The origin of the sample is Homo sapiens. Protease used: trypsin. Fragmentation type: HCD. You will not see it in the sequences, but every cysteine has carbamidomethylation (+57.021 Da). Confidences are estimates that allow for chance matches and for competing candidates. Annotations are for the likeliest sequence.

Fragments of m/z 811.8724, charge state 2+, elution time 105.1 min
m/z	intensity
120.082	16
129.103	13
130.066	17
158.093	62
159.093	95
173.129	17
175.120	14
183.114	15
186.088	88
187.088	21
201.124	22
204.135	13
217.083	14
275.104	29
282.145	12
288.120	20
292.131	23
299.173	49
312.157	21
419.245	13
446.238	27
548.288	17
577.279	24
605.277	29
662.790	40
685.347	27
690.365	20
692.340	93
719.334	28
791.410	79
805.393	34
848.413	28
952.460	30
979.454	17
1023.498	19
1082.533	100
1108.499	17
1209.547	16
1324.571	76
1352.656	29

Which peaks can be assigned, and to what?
[(175.120, "y1"), (419.245, "y3"), (548.288, "y4"), (685.347, "y5"), (848.413, "y6"), (979.454, "y7"), (1108.499, "y8"), (1209.547, "y9"), (605.277, "y9^2"), (1324.571, "y10"), (662.790, "y10^2"), (719.334, "y11^2"), (186.088, "b2"), (299.173, "b3"), (282.145, "b3-NH3"), (158.093, "a2"), (217.083, "int N[Deamidated]T")]

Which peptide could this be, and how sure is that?
NAIN[Deamidated]TEMYHEIMR
Assignment confidence: firm, 99%

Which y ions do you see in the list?
y1, y3, y4, y5, y6, y7, y8, y9, y10 and y11.

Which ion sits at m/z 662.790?
That's y10^2 at m/z 662.790, in other words the last 10 residues (NTEMYHEIMR), charge 2+.